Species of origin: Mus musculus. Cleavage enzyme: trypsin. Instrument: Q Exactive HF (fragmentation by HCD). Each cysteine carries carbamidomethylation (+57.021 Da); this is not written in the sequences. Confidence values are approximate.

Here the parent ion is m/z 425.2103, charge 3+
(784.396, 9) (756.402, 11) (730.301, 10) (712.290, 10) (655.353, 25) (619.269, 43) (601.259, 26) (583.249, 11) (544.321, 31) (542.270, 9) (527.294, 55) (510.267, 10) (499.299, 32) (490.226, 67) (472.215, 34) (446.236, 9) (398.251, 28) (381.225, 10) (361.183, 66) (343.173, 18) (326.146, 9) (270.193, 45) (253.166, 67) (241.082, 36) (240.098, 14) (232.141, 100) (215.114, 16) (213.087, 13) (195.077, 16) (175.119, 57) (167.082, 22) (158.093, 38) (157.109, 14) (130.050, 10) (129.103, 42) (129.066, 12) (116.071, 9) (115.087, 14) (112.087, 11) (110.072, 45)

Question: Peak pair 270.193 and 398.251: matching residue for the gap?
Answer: The spacing of 128.058 matches glutamine (Q), whose residue mass is 128.059.

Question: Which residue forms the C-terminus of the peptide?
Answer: R (arginine).

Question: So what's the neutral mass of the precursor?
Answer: Neutral mass = 3 × (m/z − 1.00728) = 1272.609 Da.

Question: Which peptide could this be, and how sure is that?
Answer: LRQEQEEEGR
Assignment confidence: confident

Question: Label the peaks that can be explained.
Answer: y2 = 232.141, y4 = 490.226, b2-NH3 = 253.166, y3 = 361.183, y1 = 175.119, b4 = 527.294, b2 = 270.193, y5 = 619.269, y1-NH3 = 158.093, y4-H2O = 472.215, a4 = 499.299, b3 = 398.251, y5-H2O = 601.259, b5 = 655.353, y3-H2O = 343.173, y2-NH3 = 215.114, y1-H2O = 157.109, a6 = 756.402, imm(R-NH3) = 112.087, b4-NH3 = 510.267, y6-NH3 = 730.301, b3-NH3 = 381.225, b6 = 784.396, int. RQEQ = 542.270

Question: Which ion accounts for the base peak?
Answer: Assignment for m/z 232.141: y2, i.e. the last 2 residues (GR), charge 1+.

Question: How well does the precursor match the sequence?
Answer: The m/z calculates to 425.2092, so the error is +2.5 ppm.

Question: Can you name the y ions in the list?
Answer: y1, y2, y3, y4 and y5.

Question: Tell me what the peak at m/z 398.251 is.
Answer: The ion b3 gives the peak at m/z 398.251; it corresponds to the first 3 residues (LRQ), charge 1+.